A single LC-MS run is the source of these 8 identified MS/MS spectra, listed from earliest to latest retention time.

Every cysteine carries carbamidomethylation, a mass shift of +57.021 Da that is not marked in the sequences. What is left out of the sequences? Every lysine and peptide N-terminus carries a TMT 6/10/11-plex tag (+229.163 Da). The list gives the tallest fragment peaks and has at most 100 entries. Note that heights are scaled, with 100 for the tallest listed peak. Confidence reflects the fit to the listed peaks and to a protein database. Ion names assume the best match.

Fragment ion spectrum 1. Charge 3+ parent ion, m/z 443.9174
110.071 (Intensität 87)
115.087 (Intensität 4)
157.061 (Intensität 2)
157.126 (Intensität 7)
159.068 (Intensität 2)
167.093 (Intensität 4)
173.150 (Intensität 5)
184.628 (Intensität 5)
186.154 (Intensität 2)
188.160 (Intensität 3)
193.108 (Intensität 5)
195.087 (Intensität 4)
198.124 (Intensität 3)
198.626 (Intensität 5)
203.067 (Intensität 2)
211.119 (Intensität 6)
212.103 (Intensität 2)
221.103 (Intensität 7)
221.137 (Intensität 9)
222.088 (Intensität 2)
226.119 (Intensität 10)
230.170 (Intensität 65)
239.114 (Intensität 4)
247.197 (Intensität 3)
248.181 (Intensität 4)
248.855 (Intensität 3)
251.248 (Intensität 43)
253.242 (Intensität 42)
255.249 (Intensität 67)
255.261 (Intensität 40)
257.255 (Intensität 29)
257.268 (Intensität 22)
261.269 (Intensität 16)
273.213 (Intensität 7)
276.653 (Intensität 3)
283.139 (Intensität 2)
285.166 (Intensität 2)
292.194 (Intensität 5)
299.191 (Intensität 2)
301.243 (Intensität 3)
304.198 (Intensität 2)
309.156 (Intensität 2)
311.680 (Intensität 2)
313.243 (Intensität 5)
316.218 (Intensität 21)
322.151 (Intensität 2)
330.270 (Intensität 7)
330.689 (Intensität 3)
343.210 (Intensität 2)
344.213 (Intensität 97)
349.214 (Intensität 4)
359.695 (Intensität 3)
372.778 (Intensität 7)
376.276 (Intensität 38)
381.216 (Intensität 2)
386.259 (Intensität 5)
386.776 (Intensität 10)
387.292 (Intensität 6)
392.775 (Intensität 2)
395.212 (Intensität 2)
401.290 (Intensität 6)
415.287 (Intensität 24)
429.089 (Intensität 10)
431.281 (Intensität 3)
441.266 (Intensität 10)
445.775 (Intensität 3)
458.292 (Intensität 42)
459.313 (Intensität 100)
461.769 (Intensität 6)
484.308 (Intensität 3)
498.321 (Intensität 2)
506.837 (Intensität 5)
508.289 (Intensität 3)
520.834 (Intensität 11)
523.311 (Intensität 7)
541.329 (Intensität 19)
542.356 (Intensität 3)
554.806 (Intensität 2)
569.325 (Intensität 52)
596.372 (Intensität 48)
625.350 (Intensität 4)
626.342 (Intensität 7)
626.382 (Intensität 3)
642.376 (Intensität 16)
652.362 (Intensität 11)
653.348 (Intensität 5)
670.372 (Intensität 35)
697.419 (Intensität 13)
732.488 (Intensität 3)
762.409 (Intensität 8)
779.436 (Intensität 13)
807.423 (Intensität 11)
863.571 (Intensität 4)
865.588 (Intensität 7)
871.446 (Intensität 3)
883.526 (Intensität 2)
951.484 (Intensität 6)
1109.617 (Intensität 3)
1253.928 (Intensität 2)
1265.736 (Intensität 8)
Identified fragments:
m/z 110.071: imm. H
m/z 230.170: cleaved tag
m/z 316.218: a1
m/z 330.689: y3 2+
m/z 344.213: b1
m/z 349.214: y4-CH4SO 2+
m/z 376.276: y1
m/z 381.216: y4 2+
m/z 395.212: b5-H2O 2+
m/z 441.266: b2
m/z 459.313: y2-CH4SO
m/z 523.311: y2
m/z 541.329: a3
m/z 569.325: b3
m/z 596.372: y3-CH4SO
m/z 642.376: a4
m/z 652.362: b4-H2O
m/z 653.348: b4-NH3
m/z 670.372: b4
m/z 697.419: y4-CH4SO
Ranking:
#1 NPQTHM[+15.9949]K, probability 99%
Backbone bonds with an ion: 6 of 6
Source protein: Catalase (A0A3Q2EEA2)
Protein positions: 171-177
Residues the ladder does not order: none

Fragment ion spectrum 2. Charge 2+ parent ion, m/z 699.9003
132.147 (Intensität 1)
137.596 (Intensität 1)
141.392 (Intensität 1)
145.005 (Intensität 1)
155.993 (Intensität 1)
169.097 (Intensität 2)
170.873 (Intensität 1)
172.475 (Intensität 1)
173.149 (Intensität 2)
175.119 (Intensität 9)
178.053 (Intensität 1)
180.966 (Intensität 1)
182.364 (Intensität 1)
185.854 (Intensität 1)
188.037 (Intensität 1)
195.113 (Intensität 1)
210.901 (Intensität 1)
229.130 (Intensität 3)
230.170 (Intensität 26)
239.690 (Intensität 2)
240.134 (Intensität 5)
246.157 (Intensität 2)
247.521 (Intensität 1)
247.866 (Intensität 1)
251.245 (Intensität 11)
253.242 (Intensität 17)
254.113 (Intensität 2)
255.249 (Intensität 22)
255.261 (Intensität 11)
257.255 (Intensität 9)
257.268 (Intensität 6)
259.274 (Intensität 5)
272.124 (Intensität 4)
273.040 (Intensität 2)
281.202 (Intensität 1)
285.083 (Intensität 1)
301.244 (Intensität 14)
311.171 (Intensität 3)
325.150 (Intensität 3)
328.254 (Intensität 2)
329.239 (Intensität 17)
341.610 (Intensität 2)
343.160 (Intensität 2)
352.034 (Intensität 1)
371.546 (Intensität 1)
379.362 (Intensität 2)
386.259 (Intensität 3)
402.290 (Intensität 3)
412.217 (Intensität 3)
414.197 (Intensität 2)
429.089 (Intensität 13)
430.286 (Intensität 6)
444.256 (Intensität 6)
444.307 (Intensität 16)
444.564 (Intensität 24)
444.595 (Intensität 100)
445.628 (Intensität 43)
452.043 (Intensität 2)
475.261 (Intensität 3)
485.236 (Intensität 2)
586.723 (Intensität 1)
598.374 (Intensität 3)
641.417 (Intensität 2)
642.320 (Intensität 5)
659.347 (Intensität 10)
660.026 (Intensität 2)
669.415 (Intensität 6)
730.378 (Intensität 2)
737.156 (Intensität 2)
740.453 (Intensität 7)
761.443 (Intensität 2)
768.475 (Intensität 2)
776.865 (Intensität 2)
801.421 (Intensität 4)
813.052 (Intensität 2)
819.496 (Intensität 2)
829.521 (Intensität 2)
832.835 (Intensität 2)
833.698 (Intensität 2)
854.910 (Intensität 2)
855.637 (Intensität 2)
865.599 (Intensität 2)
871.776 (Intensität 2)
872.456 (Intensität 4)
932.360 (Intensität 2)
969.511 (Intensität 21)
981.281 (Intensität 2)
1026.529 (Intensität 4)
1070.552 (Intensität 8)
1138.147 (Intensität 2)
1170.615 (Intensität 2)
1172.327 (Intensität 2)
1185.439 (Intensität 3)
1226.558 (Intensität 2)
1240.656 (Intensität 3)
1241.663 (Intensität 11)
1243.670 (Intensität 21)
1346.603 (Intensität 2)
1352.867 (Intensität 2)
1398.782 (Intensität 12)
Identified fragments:
m/z 175.119: y1
m/z 229.130: y2-NH3
m/z 230.170: cleaved tag
m/z 240.134: int PAA
m/z 246.157: y2
m/z 254.113: int PSS-H2O
m/z 272.124: int PSS
m/z 301.244: a1
m/z 311.171: int PAAA
m/z 329.239: b1
m/z 343.160: int APSS
m/z 402.290: a2
m/z 414.197: int PSSAA
m/z 430.286: b2
m/z 475.261: y5
m/z 485.236: int PSSAAA
m/z 598.374: b4
m/z 641.417: a5
m/z 642.320: y7-NH3
m/z 659.347: y7
m/z 669.415: b5
m/z 730.378: y8
m/z 740.453: b6
m/z 801.421: y9
m/z 819.496: b7-H2O
m/z 872.456: y10
m/z 969.511: y11
m/z 1070.552: y12
m/z 1398.782: prec
Ranking:
#1 VTPAAAPSSAAAR, probability 99%
Backbone bonds with an ion: 9 of 12
Source protein: Acetyltransferase component of pyruvate dehydrogenase complex (A0A3Q2CYJ8)
Protein positions: 377-389
Residues the ladder does not order: P7-S8, S9-A11

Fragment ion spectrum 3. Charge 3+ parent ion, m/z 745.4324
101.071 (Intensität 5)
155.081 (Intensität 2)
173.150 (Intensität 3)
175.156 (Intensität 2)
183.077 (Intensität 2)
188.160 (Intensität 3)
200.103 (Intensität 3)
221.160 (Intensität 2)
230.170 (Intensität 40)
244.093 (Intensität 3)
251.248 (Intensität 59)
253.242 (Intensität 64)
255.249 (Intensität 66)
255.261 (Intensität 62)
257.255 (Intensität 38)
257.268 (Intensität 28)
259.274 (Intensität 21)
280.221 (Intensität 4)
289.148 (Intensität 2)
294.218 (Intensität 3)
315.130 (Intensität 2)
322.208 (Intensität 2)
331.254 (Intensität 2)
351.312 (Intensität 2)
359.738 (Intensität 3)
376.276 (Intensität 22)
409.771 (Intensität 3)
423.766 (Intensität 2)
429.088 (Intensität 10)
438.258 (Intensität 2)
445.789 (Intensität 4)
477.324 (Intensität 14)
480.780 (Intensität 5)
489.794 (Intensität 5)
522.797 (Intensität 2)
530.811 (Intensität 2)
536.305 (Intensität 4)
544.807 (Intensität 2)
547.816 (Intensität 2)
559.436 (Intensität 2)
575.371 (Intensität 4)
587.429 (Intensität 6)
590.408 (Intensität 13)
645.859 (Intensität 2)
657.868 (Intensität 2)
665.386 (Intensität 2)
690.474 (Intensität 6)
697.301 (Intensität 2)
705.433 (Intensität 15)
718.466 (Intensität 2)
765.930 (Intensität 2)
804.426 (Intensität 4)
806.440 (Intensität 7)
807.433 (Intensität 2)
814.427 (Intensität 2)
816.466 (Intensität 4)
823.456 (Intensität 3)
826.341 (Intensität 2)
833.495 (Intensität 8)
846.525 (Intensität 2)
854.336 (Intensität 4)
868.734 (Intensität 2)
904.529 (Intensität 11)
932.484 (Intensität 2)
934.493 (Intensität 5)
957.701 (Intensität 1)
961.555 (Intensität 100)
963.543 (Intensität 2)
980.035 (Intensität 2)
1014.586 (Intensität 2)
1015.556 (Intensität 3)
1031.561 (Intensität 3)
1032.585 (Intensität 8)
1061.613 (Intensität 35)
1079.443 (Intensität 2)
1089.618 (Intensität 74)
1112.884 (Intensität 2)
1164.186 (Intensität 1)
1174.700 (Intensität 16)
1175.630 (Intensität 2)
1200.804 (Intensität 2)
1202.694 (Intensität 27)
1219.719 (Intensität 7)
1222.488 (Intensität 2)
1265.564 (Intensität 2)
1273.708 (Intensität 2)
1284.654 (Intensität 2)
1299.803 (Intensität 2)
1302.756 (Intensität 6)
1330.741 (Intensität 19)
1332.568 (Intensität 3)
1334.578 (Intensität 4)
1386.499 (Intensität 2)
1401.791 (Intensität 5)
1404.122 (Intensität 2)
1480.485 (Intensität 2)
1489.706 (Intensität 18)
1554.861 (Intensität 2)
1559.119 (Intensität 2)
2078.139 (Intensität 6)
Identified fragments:
m/z 101.071: imm. Q
m/z 230.170: cleaved tag
m/z 294.218: b1 2+
m/z 315.130: int AQD
m/z 359.738: b2 2+
m/z 376.276: y1
m/z 423.766: b3 2+
m/z 477.324: y2
m/z 536.305: b5-H2O 2+
m/z 559.436: a1
m/z 587.429: b1
m/z 590.408: y3
m/z 690.474: a2
m/z 705.433: y4
m/z 718.466: b2
m/z 814.427: b10-NH3 2+
m/z 816.466: y5-NH3
m/z 833.495: y5
m/z 846.525: b3
m/z 904.529: y6
m/z 961.555: b4
m/z 1014.586: y7-H2O
m/z 1015.556: y7-NH3
m/z 1032.585: y7
m/z 1061.613: a5
m/z 1089.618: b5
m/z 1174.700: a6
m/z 1202.694: b6
m/z 1302.756: a7
m/z 1330.741: b7
m/z 1401.791: b8
Ranking:
#1 KMQDQLQAQDLTK, probability 99%
Backbone bonds with an ion: 12 of 12
Source protein: EH-domain containing 3 (A0A3Q2FYR2)
Protein positions: 358-370
Residues the ladder does not order: none

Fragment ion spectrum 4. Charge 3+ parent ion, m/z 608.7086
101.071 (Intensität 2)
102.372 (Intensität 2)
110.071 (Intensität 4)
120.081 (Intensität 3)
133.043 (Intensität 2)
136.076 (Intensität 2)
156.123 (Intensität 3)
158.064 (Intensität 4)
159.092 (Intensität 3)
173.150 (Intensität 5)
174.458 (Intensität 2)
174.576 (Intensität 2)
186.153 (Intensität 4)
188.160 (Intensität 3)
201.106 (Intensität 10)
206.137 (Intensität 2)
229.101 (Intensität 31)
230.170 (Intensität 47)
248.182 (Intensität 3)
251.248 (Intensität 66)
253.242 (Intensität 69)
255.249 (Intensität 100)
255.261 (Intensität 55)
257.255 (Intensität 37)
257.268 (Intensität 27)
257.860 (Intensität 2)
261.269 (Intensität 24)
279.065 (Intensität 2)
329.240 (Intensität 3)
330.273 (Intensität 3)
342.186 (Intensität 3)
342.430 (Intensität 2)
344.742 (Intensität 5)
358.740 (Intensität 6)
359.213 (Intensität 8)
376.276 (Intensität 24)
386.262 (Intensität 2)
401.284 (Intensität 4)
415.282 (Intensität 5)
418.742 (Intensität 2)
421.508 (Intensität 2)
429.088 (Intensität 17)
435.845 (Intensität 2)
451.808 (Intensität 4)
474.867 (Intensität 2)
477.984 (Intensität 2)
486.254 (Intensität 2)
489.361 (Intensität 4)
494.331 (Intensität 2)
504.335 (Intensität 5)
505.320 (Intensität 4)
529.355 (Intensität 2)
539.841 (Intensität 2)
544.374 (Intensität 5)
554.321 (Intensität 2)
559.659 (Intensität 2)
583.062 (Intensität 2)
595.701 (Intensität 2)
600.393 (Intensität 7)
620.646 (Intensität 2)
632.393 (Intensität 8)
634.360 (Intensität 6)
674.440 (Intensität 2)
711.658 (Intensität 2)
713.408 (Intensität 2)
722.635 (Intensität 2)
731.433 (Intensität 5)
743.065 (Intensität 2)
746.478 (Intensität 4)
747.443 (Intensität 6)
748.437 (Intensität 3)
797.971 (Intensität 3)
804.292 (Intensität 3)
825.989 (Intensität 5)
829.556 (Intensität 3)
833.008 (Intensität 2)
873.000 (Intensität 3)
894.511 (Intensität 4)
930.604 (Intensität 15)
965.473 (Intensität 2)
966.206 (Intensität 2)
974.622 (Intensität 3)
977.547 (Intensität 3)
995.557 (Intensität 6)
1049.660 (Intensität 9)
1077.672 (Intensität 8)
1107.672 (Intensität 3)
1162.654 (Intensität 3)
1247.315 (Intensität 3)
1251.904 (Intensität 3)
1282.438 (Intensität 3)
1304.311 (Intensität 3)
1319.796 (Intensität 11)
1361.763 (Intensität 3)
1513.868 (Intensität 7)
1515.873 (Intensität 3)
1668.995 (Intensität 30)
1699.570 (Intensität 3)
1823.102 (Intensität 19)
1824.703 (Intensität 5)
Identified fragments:
m/z 120.081: imm. F
m/z 230.170: cleaved tag
m/z 358.740: b2 2+
m/z 359.213: b1
m/z 376.276: y1
m/z 415.282: b3 2+
m/z 505.320: y2
m/z 634.360: y3
m/z 747.443: y4
m/z 829.556: b3
m/z 894.511: y5
m/z 930.604: b4
m/z 977.547: y6-H2O
m/z 995.557: y6
m/z 1077.672: b5
m/z 1319.796: b7
Ranking:
#1 EKLTFLEEK, probability 90%
Backbone bonds with an ion: 8 of 8
Source protein: Dipeptidyl peptidase 3 (A0A3Q2E713)
Protein positions: 421-429
Residues the ladder does not order: none

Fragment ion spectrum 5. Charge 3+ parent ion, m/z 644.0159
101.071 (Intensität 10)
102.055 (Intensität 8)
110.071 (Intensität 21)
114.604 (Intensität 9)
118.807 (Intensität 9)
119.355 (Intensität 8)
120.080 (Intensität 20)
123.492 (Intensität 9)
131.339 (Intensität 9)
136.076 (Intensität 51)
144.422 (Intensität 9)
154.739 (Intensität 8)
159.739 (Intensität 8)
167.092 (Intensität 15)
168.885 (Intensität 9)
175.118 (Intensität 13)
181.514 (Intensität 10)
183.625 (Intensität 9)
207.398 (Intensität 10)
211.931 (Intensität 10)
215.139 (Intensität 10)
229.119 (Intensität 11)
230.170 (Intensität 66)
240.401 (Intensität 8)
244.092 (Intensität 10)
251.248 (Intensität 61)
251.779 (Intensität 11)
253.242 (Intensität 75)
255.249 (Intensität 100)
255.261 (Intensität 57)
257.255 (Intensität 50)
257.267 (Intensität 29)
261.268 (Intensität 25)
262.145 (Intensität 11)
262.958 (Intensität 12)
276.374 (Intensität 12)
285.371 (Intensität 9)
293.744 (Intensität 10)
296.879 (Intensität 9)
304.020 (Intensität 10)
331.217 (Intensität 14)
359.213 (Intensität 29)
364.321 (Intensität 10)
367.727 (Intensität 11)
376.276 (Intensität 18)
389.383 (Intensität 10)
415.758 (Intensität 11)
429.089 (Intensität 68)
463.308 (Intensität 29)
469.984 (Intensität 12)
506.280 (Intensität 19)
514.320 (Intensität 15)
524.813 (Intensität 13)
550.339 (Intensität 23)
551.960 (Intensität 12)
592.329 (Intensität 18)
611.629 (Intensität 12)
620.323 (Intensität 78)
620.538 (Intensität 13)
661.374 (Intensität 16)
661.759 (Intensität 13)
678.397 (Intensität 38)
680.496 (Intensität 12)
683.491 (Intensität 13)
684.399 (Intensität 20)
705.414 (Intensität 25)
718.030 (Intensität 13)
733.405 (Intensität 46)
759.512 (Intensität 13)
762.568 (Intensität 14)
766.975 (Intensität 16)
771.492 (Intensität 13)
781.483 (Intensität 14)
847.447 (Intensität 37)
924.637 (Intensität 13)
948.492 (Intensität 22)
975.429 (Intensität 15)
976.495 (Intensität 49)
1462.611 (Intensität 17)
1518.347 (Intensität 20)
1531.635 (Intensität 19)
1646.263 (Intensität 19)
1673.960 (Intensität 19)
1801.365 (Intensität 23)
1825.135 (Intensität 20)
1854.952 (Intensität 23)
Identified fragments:
m/z 101.071: imm. Q
m/z 102.055: imm. E
m/z 120.080: imm. F
m/z 136.076: imm. Y
m/z 230.170: cleaved tag
m/z 331.217: a1
m/z 359.213: b1
m/z 376.276: y1
m/z 463.308: y2
m/z 506.280: b2
m/z 550.339: y3
m/z 592.329: a3
m/z 620.323: b3
m/z 661.374: y4-NH3
m/z 678.397: y4
m/z 705.414: a4
m/z 733.405: b4
m/z 847.447: b5
m/z 948.492: a6
m/z 976.495: b6
Ranking:
#1 EFNLNELYQSSK, probability 99%
Backbone bonds with an ion: 10 of 11
Residues the ladder does not order: L7-Y8

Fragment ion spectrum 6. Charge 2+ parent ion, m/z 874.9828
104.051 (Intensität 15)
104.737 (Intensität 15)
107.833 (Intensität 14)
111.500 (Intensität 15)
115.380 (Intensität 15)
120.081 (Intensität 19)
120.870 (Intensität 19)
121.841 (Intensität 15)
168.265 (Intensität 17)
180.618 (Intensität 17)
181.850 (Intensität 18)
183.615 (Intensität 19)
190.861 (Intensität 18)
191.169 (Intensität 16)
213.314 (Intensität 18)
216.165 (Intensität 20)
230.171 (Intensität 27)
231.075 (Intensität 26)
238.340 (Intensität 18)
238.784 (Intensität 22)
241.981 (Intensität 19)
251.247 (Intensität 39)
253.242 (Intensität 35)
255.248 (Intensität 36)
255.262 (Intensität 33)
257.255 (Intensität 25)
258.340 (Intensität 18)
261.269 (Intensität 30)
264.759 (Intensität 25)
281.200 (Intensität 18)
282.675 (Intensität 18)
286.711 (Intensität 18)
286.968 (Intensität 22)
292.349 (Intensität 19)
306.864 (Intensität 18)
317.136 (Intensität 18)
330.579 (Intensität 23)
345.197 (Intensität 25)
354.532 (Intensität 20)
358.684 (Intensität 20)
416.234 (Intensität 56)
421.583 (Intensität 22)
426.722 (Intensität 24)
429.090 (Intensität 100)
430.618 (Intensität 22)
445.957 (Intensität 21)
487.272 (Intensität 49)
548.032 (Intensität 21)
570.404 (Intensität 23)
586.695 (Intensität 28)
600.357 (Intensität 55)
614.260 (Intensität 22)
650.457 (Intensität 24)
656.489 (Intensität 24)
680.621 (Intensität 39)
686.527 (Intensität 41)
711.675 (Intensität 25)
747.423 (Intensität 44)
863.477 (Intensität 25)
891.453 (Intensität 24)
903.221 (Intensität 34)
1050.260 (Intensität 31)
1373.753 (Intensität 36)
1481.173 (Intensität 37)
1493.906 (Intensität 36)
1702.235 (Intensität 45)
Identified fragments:
m/z 120.081: imm. F
m/z 230.171: cleaved tag
m/z 345.197: b1
m/z 416.234: b2
m/z 487.272: b3
m/z 600.357: b4
m/z 747.423: b5
Ranking:
#1 DAAIFPIQVEFNR, probability 90%
Backbone bonds with an ion: 5 of 12
Source protein: Hypoxia up-regulated protein 1 (A0A3Q2FCG5)
Protein positions: 416-428
Residues the ladder does not order: P6-R13

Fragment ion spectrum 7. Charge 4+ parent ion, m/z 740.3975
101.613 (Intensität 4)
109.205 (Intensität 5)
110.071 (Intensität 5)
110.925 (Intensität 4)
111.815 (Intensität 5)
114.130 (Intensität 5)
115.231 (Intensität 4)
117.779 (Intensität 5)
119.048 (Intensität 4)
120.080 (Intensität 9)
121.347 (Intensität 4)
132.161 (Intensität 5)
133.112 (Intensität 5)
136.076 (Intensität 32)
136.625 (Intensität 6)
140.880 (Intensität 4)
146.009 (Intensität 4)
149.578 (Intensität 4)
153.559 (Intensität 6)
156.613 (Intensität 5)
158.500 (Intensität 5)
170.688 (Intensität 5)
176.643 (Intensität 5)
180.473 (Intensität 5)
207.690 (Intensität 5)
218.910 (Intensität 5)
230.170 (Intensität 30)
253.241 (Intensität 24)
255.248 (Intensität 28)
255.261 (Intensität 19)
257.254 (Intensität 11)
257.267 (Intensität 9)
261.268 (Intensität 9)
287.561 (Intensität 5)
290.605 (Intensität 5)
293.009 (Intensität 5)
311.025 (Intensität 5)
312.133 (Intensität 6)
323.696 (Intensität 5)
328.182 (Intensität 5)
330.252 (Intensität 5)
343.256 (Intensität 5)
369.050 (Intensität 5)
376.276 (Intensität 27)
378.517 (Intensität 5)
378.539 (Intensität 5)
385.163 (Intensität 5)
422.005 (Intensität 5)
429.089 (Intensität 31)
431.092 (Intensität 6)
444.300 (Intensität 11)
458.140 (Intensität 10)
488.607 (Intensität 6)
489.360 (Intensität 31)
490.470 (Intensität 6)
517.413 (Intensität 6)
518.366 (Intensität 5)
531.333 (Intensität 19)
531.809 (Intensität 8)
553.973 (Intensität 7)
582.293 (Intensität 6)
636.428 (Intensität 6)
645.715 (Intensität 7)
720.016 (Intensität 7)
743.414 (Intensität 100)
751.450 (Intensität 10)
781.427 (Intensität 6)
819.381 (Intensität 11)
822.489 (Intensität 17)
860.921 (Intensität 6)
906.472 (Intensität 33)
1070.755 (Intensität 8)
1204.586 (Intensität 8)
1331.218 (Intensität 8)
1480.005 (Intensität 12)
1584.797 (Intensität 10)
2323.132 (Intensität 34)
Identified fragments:
m/z 120.080: imm. F
m/z 136.076: imm. Y
m/z 230.170: cleaved tag
m/z 343.256: b1
m/z 376.276: y1
m/z 444.300: b2
m/z 489.360: y2
m/z 531.333: b3
m/z 636.428: y3
m/z 743.414: b5
m/z 751.450: y4
m/z 822.489: y5
m/z 906.472: b6
m/z 1204.586: b9-H2O
m/z 2323.132: b17
Ranking:
#1 LTSPDYVGCDKEEALADFLK, probability 99%
Backbone bonds with an ion: 10 of 19
Residues the ladder does not order: P4-D5, V7-L15

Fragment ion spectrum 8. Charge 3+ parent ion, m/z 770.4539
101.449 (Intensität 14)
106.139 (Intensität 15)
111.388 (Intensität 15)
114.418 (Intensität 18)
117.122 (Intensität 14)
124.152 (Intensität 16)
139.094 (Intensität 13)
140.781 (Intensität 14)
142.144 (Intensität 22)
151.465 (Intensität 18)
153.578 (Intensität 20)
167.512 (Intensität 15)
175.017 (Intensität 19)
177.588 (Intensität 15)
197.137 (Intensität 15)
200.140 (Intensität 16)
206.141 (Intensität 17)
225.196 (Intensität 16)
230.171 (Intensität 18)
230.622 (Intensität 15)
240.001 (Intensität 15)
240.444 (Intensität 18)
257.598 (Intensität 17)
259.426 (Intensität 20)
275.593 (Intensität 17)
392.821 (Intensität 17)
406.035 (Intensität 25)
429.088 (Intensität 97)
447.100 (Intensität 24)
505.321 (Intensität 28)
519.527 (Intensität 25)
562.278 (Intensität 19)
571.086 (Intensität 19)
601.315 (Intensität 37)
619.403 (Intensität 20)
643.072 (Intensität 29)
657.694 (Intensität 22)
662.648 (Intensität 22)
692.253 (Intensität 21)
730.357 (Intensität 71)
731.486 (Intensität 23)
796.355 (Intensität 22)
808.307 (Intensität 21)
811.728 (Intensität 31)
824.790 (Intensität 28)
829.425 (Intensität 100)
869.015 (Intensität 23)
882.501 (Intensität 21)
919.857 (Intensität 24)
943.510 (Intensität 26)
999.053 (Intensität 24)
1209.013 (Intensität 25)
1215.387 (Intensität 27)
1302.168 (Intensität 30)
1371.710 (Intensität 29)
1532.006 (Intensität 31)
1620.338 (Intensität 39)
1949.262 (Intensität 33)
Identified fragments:
m/z 230.171: cleaved tag
m/z 505.321: y2
m/z 601.315: b4
m/z 730.357: b5
m/z 731.486: y4
m/z 829.425: b6
Ranking:
#1 NAADEVLQPLAQVLLEK, probability 90%
Backbone bonds with an ion: 5 of 16
Residues the ladder does not order: N1-D4, L7-V13, E16-K17

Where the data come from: Derived from Cyprinodon variegatus. Sample details: run type: fraction series; material: liver; sex: male; TMT mix: 5 ethinyl estradiol 100 ng/L pools and 5 solvent control (DMSO) pools; time: 7 days exposure. The digest was prepared with trypsin. Measurements were performed with LTQ Orbitrap Elite as the instrument.